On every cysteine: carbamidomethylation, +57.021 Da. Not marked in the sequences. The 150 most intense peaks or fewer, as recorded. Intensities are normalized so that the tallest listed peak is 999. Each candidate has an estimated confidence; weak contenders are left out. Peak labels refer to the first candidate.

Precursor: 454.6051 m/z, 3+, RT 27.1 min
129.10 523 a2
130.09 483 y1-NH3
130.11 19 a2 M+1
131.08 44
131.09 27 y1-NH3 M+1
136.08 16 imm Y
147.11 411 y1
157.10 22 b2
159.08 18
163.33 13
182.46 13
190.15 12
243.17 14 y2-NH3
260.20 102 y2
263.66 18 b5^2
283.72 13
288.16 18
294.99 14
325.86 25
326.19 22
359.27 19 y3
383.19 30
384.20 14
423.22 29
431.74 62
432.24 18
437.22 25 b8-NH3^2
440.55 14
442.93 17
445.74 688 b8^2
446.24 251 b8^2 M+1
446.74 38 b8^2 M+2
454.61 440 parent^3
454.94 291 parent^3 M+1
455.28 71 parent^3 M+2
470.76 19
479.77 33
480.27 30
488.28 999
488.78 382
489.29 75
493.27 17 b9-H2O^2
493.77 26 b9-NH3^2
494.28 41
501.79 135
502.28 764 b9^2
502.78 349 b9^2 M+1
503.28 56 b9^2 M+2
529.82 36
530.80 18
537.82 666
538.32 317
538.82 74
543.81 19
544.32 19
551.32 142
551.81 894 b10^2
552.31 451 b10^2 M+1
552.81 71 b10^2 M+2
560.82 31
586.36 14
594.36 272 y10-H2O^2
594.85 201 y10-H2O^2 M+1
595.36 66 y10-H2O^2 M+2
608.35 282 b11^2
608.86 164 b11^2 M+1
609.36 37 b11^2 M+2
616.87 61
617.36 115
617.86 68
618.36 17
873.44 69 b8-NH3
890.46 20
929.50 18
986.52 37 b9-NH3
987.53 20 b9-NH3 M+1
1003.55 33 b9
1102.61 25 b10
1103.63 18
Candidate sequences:
  GVGRRYSNIVLK - 99%
Mods: none; Elemental formula: C60H104N20O16; Theoretical neutral mass: 1360.7939 Da; Backbone bonds with an ion: 6 of 11; Precursor neutral mass: 1360.793 Da

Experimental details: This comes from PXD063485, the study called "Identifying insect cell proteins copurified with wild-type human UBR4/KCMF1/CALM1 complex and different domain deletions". The sample was taken from Trichoplusia ni. Sample details: strain: High Five cells; material: purified recombinant human UBR4/KCMF1/CALM1 complex with copurified insect proteins; extract: HisTrap affinity and size-exclusion purification. Proteolysis: trypsin. Instrument used: Orbitrap Exploris 480. Fragmentation used: HCD.